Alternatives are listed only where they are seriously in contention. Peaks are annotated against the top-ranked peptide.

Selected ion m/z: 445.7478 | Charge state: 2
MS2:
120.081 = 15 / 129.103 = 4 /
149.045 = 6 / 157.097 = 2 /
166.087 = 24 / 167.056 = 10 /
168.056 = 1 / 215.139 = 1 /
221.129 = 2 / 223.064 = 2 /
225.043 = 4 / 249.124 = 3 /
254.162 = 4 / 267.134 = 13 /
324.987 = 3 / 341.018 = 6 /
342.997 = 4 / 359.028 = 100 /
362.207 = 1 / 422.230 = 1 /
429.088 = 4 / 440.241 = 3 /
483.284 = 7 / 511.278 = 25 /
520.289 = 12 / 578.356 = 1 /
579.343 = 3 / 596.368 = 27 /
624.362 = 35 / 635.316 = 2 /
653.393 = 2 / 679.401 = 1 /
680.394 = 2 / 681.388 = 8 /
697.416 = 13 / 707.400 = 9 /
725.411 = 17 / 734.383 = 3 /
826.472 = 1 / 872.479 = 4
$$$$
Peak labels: 120.081 (imm F), 166.087 (y1), 249.124 (y2-H2O), 254.162 (b2), 267.134 (y2), 362.207 (y3-H2O), 422.230 (b3-H2O), 440.241 (b3), 483.284 (a4), 511.278 (b4), 596.368 (a5), 624.362 (b5), 697.416 (a6), 707.400 (b6-H2O), 725.411 (b6), 734.383 (y6)
Match: RPWALTF (confidence 99%)
PTMs: none | Calculated mass: 889.4810 Da | Intensity explained: 52% | Backbone bonds with an ion: 6 of 6 | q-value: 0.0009 | Observed mass: 889.481 Da | Peptide ends: one end was not made by the enzyme

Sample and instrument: Species listed for the study: Spodoptera frugiperda and Trichoplusia ni. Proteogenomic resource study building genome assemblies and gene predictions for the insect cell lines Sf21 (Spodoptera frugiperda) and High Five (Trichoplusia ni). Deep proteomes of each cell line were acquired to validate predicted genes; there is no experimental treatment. Digestion enzyme: trypsin. Charge deconvolution was applied to those fragments whose charge was readable.